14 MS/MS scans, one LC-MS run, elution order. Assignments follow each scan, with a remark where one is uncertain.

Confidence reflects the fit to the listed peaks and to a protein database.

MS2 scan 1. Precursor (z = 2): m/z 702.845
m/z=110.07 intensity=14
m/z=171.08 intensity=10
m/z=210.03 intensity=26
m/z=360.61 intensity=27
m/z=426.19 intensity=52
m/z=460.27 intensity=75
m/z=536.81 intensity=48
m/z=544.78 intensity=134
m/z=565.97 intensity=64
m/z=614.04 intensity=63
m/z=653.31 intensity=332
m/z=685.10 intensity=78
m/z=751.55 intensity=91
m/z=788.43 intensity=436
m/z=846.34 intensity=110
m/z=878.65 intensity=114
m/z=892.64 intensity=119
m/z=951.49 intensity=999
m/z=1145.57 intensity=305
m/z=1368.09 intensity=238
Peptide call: VC(cam)GHYTQVVWR, 0.99
Interpreted peaks:
  110.07 imm H
  460.27 y3
  544.78 y8++
  653.31 y10++
  788.43 y6
  846.34 b7
  951.49 y7
  1145.57 y9

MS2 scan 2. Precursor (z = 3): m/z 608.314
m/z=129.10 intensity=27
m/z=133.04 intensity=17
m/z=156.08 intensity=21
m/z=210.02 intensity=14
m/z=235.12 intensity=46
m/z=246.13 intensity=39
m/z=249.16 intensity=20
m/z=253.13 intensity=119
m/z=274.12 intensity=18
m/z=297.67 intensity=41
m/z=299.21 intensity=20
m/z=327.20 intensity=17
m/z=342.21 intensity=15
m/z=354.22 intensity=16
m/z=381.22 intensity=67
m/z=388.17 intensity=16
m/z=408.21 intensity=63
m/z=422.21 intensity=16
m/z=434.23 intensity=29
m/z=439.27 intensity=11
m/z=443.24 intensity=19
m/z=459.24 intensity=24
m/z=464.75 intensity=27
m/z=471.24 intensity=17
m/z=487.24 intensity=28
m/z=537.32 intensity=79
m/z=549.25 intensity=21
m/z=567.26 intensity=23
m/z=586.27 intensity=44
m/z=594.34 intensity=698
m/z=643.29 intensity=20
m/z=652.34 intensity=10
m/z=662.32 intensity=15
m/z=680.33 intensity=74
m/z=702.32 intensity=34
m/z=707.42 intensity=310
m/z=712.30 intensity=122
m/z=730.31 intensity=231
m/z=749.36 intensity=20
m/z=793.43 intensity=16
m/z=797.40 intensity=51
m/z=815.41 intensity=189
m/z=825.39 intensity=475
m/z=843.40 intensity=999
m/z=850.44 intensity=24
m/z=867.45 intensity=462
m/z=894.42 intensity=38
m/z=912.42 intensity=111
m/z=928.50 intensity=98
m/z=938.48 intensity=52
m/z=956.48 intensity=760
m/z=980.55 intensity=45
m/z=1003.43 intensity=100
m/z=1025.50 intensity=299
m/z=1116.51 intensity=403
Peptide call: LYGHDGSLIC(cam)IGGVKPH, 0.99
Interpreted peaks:
  133.04 imm C(cam)
  156.08 y1
  235.12 y2-H2O
  246.13 internal IC(cam)-CO
  249.16 a2
  253.13 y2
  274.12 internal IC(cam)
  297.67 y6++
  327.20 internal IGGV
  342.21 internal GGVK
  354.22 y7++
  381.22 y3
  388.17 internal C(cam)IGG
  422.21 b8++
  434.23 y8++
  443.24 a4
  471.24 b4
  537.32 y5
  586.27 b5
  594.34 y6
  643.29 b6
  702.32 a7
  707.42 y7
  712.30 b7-H2O
  730.31 b7
  815.41 a8
  825.39 b8-H2O
  843.40 b8
  867.45 y8
  928.50 a9
  938.48 b9-H2O
  956.48 b9
  980.55 y9
  1116.51 b10

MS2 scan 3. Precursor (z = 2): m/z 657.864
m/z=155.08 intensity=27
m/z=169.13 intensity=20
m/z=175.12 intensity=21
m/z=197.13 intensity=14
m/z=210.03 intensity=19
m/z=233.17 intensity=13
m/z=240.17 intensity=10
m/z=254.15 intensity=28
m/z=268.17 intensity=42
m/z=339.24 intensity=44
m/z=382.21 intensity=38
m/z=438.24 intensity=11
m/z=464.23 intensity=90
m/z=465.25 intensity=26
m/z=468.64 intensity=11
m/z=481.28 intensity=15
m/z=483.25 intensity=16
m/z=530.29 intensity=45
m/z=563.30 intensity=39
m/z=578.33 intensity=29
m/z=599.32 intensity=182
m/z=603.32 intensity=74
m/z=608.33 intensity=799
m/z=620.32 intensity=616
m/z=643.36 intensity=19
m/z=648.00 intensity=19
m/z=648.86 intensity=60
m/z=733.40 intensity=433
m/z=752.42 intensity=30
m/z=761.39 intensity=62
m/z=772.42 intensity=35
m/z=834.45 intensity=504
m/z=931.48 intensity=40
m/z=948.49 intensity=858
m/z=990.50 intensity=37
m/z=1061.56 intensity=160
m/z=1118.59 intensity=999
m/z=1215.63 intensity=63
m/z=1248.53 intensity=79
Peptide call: VPGLNTLGVSMAR, 0.99
Interpreted peaks:
  155.08 internal PG
  169.13 a2
  175.12 y1
  197.13 b2
  254.15 b3
  268.17 internal PGL
  382.21 internal PGLN
  464.23 y4
  481.28 b5
  563.30 y5
  599.32 y12-H2O++
  608.33 y12++
  620.32 y6
  648.86 precursor-H2O++
  733.40 y7
  752.42 b8
  834.45 y8
  931.48 y9-NH3
  948.49 y9
  1118.59 y11

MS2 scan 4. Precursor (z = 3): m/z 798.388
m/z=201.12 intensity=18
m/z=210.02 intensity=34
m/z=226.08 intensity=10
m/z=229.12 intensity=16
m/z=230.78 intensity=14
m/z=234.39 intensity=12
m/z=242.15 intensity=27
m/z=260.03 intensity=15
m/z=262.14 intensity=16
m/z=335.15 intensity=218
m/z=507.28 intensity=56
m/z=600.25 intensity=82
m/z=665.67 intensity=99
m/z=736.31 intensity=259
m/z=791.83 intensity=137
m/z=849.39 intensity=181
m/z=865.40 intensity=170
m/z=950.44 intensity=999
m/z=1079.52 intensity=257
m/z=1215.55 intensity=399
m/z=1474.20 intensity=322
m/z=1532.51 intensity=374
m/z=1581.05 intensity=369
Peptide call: GLDDHDLVTLVGAHTIGQTDC(cam)R, 0.90
Interpreted peaks:
  201.12 internal VT
  229.12 internal LD
  335.15 y2
  736.31 y6
  849.39 y7
  865.40 b8
  950.44 y8
  1079.52 b10
  1215.55 y11

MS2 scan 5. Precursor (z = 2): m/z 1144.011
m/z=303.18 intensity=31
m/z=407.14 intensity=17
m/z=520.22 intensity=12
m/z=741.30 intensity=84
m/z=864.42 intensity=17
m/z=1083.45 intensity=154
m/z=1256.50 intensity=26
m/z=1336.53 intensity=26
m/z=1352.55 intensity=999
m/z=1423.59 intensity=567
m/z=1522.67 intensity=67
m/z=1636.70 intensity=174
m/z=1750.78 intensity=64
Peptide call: YC(cam)TILNVAPGDNLDC(cam)YDQR, 0.90
Interpreted peaks:
  303.18 y2
  407.14 b3-H2O
  520.22 b4-H2O
  741.30 y5
  864.42 b7
  1083.45 y8
  1352.55 y11
  1423.59 y12
  1522.67 y13
  1636.70 y14

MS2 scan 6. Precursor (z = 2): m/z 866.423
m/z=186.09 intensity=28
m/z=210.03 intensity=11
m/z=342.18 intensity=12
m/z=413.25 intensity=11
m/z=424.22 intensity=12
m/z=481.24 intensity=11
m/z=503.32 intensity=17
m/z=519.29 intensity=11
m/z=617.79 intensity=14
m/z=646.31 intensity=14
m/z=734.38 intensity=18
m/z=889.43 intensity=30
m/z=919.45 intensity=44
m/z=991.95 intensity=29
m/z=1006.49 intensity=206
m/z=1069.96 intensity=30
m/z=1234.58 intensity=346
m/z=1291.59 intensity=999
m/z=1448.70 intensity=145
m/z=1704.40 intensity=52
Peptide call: GQVGVGPMSWDDALATK, 0.90
Interpreted peaks:
  186.09 b2
  342.18 b4
  424.22 b5-NH3
  481.24 b6-NH3
  503.32 y5
  617.79 y11++
  646.31 y12++
  919.45 y8
  1006.49 y9
  1234.58 y11
  1291.59 y12

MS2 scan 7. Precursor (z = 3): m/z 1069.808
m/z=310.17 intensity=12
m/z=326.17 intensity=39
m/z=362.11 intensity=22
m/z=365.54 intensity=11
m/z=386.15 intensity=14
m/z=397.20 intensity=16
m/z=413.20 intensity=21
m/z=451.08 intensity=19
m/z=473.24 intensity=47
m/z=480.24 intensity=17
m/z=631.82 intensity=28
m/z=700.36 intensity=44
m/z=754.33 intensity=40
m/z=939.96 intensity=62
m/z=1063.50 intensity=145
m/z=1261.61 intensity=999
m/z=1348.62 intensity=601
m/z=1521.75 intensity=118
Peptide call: SNC(cam)PQSGSDNDISPLDATSPTTFDNIYYK, 0.90
Interpreted peaks:
  310.17 y2
  326.17 internal PLD
  362.11 b3
  386.15 internal C(cam)PQ
  397.20 internal PLDA
  413.20 internal DISP
  473.24 y3
  700.36 y5
  1063.50 y8
  1261.61 y10
  1348.62 y11

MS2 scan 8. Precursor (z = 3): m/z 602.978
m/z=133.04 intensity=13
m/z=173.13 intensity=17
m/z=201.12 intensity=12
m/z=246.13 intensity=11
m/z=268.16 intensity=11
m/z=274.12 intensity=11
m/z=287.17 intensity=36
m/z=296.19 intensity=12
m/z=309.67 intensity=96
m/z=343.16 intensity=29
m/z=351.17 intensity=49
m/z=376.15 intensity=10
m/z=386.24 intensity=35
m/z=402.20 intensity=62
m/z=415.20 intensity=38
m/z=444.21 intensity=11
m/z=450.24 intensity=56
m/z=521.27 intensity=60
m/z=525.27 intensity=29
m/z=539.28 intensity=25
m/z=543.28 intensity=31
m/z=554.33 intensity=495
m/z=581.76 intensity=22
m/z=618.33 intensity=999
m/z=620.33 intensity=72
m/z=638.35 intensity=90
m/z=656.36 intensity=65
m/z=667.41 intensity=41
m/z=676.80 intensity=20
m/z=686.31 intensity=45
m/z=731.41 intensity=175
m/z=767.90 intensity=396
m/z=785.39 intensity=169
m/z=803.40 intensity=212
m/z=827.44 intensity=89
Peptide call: VTINDLM(ox)LC(cam)LPAVM(ox)GK, 0.99
Interpreted peaks:
  133.04 imm C(cam)
  173.13 a2
  201.12 b2
  246.13 internal LC(cam)-CO
  268.16 internal PAV
  274.12 internal LC(cam)
  287.17 y3-CH4SO
  296.19 b3-H2O
  309.67 y6++
  343.16 internal IND
  351.17 y3
  376.15 internal DLM(ox)
  386.24 y4-CH4SO
  415.20 internal PAVM(ox)
  450.24 y4
  521.27 y5
  525.27 b5-H2O
  543.28 b5
  554.33 y6-CH4SO
  618.33 y6
  638.35 b6-H2O
  656.36 b6
  667.41 y7-CH4SO
  731.41 y7
  785.39 b7-H2O
  803.40 b7
  827.44 y8-CH4SO

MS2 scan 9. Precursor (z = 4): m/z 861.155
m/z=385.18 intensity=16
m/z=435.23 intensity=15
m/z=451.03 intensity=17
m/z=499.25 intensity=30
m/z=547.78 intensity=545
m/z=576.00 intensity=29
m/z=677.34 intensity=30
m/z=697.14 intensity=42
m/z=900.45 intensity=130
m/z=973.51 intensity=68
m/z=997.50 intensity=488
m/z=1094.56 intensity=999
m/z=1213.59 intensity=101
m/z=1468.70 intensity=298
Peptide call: ETSC(cam)PASGDFVISHSQELPGFTPPGSYTLTMK, 0.60
Interpreted peaks:
  499.25 y9++
  547.78 y10++
  900.45 y8
  997.50 y9
  1094.56 y10

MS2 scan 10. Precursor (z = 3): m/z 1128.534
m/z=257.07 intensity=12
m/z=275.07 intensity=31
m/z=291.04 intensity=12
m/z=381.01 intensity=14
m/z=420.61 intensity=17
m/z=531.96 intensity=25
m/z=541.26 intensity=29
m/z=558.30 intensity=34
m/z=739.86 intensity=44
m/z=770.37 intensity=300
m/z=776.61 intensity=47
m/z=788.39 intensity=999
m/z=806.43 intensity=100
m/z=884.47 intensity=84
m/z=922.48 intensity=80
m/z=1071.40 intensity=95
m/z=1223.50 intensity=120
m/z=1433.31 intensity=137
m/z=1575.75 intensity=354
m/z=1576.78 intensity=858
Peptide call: YPWTC(cam)TDIEGITSGVQPPPC(cam)QLLPDQGPEK, 0.60
Interpreted peaks:
  541.26 y5-NH3
  739.86 y13++
  770.37 y7
  788.39 y14++
  1223.50 b10

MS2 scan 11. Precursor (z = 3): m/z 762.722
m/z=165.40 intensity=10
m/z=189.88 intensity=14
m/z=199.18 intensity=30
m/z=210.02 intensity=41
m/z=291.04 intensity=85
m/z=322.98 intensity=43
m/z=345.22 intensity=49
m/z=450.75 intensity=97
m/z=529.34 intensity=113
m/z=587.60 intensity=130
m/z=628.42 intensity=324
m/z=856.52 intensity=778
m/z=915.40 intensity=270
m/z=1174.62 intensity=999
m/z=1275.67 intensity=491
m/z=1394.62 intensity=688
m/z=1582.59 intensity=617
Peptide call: IIEDEC(cam)PGVVSC(cam)ADIVALVAR, 0.90
Interpreted peaks:
  199.18 a2
  345.22 y3
  529.34 y5
  628.42 y6
  856.52 y8
  1174.62 y11

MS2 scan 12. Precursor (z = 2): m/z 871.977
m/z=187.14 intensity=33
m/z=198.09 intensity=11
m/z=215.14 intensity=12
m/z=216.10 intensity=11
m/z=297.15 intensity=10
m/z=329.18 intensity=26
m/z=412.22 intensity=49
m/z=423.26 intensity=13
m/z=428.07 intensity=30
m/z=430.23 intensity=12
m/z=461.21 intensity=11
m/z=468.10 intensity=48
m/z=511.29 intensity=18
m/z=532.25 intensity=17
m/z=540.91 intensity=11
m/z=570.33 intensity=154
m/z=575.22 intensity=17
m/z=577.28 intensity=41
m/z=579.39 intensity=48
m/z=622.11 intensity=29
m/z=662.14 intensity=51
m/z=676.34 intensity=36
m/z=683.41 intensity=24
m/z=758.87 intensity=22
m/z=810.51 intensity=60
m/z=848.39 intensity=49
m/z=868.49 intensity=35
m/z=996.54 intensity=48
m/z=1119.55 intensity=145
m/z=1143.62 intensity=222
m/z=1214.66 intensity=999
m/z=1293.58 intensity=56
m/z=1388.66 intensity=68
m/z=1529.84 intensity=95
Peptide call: TINTVAFQNAIFYLK, 0.99
Interpreted peaks:
  187.14 a2
  198.09 internal NT-H2O
  215.14 b2
  216.10 internal NT
  329.18 b3
  412.22 b4-H2O
  423.26 y3
  430.23 b4
  461.21 internal AFQN
  570.33 y4
  683.41 y5
  868.49 y7
  996.54 y8
  1143.62 y9
  1214.66 y10

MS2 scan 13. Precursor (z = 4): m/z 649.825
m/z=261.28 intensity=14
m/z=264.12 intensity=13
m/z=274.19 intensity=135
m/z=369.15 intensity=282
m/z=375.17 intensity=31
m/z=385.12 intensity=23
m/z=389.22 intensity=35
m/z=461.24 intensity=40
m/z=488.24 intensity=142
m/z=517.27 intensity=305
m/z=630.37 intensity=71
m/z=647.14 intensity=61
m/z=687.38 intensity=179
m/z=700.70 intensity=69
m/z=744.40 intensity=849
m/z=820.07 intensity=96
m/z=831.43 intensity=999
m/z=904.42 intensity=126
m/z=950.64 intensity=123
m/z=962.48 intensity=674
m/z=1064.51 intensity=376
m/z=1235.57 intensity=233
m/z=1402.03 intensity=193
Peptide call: LTC(cam)ISPYSAAIALGSEMSGGIQDVR, 0.90
Interpreted peaks:
  274.19 y2
  375.17 b3
  389.22 y3
  517.27 y4
  687.38 y6
  744.40 y7
  831.43 y8
  904.42 b8-H2O
  962.48 y9
  1064.51 b10
  1235.57 y12

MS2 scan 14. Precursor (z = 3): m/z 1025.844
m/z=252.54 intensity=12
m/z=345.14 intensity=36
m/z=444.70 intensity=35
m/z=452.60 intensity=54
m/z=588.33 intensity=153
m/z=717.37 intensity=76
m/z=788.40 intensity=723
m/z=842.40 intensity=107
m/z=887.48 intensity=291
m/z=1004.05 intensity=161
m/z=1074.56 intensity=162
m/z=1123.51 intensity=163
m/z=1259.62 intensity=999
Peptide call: TDQLNTVTQSNGPLTFVGEWVAEWQVR, 0.60
Interpreted peaks:
  345.14 b3
  588.33 y4
  717.37 y5
  788.40 y6
  887.48 y7
  1259.62 y10

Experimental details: Enzymatic digestion was performed using trypsin. Acquired on Q Exactive.